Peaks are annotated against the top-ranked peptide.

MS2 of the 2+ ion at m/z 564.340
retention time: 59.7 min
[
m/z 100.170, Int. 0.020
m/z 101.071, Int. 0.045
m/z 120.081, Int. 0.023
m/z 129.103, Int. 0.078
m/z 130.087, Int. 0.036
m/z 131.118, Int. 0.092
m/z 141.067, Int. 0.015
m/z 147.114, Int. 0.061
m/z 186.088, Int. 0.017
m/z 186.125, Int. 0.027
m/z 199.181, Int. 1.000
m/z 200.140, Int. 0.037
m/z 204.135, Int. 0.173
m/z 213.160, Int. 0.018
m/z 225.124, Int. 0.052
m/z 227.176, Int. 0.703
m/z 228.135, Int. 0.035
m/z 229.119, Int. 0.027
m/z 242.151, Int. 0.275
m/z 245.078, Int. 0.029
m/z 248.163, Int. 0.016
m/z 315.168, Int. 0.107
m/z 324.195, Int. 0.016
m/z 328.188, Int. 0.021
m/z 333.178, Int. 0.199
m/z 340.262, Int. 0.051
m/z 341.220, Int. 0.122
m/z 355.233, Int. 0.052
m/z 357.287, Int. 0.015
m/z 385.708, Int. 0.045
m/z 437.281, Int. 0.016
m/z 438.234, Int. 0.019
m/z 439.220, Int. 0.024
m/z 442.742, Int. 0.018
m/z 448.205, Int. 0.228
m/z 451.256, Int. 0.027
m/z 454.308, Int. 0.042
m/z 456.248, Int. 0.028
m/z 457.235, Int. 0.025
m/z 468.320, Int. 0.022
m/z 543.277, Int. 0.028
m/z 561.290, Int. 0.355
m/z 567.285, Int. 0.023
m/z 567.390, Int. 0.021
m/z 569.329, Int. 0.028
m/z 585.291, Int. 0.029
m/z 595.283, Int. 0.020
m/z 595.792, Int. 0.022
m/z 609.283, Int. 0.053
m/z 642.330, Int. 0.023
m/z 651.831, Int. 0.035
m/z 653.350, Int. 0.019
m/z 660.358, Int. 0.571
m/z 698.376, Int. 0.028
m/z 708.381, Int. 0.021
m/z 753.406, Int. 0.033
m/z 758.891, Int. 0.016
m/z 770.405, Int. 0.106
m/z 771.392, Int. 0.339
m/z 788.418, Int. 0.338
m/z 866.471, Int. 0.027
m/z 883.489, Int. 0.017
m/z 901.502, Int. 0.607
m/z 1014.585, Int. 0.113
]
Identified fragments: 147.11 [y1], 204.14 [y2], 333.18 [y3], 448.21 [y4], 561.29 [y5], 660.36 [y6], 788.42 [y7], 901.50 [y8], 451.26 [y8^2], 1014.59 [y9], 227.18 [b2], 340.26 [b3], 468.32 [b4], 567.39 [b5], 129.10 [y1-18], 130.09 [y1-17], 186.13 [y2-18], 315.17 [y3-18], 543.28 [y5-18], 770.41 [y7-18], 771.39 [y7-17], 385.71 [y7-18^2], 883.49 [y8-18], 442.74 [y8-17^2], 199.18 [a2], 200.14 [internal QV-28], 213.16 [internal VL], 228.14 [internal QV], 229.12 [internal LD], 242.15 [internal LQ], 245.08 [internal DE], 328.19 [internal VLD], 341.22 [internal LQV], 355.23 [internal LLQ], 454.31 [internal LLQV], 456.25 [internal QVLD], 101.07 [imm. Q]
Sequence: LLLQVLDEGK
Probability correct: 99%
Calculated mass: 1126.6598 Da | Source protein: Heat shock protein 78, mitochondrial (HSP78, P33416) | Precursor neutral mass: 1126.665 Da | Order not fixed by the main ion series: none

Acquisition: Sample origin: Saccharomyces cerevisiae. Sample details: material: mitochondria; genotype: wild type; method: Orbitrap Exploris 480, DDA positive mode. Cleavage enzyme: trypsin. Frag. method: HCD.